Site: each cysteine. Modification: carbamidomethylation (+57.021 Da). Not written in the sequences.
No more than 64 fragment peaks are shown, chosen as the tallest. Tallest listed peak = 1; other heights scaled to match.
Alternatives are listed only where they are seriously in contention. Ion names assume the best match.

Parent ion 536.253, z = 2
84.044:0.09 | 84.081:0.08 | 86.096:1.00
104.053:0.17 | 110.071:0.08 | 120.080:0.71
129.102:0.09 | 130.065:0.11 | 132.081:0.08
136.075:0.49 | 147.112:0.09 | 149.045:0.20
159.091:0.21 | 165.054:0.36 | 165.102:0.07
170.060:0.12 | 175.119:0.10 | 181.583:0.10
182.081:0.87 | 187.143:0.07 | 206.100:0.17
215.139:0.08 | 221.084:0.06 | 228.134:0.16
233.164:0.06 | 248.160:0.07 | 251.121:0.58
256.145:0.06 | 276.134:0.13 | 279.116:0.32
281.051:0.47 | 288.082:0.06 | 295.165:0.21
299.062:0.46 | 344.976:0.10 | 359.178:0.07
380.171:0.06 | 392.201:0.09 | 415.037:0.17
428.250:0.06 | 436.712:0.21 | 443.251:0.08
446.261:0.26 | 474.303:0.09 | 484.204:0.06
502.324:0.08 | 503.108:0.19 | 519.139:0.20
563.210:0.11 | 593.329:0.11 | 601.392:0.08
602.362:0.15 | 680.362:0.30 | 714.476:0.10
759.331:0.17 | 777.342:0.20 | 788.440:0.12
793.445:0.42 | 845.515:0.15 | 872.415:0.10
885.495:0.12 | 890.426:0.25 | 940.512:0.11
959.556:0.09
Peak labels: 182.081: y1, 295.165: y2, 276.134: b2, 563.210: b5, 777.342: b7, 890.426: b8, 759.331: b7-H2O, 872.415: b8-H2O, 288.082: int DGD, 443.251: int DLTL, 84.044: Imm-Q-NH3, 86.096: Imm-L/I, 120.080: Imm-F, 136.075: Imm-Y
Assignment: FQDGDLTLY [fairly confident, 95%]
PTMs: none
Calculated mass: 1070.4920 Da
Intensity explained: 36%
Order taken from the database: F1-Q2, D3-D5, L6-T7

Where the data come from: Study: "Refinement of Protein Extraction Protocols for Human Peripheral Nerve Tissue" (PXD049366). The origin of the sample is Homo sapiens. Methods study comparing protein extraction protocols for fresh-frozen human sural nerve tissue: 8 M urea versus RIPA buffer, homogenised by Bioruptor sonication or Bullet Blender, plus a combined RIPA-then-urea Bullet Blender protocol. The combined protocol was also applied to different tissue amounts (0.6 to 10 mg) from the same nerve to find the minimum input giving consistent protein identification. Conditions of this sample: material: sural nerve tissue, fresh frozen; extract: RIPA buffer then 8 M urea, Bullet Blender; dose: 4700 µg tissue. The peptides result from digestion with trypsin. MS2 spectra: HCD, acquired on Orbitrap Eclipse.